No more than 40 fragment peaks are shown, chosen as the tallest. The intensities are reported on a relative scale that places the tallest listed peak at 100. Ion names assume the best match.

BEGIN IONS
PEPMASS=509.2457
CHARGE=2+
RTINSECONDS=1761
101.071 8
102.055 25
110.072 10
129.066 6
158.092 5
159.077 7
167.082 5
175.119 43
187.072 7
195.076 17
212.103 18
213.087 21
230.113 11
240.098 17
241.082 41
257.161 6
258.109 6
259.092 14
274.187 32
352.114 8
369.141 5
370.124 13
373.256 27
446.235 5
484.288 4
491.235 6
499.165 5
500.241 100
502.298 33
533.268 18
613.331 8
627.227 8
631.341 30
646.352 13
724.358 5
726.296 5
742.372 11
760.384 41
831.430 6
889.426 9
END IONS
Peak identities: {"101.07": "a1", "102.06": "imm. E", "158.09": "y1-NH3", "175.12": "y1", "230.11": "a2", "240.10": "b2-H2O", "241.08": "b2-NH3", "257.16": "y2-NH3", "258.11": "b2", "259.09": "int. EE", "274.19": "y2", "369.14": "b3-H2O", "370.12": "b3-NH3", "373.26": "y3", "484.29": "y4-H2O", "499.17": "b4-NH3", "500.24": "p-H2O++", "502.30": "y4", "613.33": "y5-H2O", "627.23": "b5-H2O", "631.34": "y5", "726.30": "b6-H2O", "742.37": "y6-H2O", "760.38": "y6", "889.43": "y7"}
Best match: QEEEEVVR, secure
Intensity explained: 77%
Cleavages seen: 7 of 7
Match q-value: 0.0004
Protein: YTH domain-containing family protein 1 (Ythdf1, P59326)
Protein positions: 543-550
Protein's organism: Mus musculus
Measured neutral mass: 1016.477 Da

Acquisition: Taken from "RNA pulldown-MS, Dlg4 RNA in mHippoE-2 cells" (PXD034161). In terms of species, the sample is from Mus musculus. Recorded for this sample: strain: mHippoE-2; material: hippocampal cell line lysate; extract: RNA pulldown, streptavidin-agarose, biotin elution. The proteins were cleaved with trypsin. The instrument in this experiment was Q Exactive HF.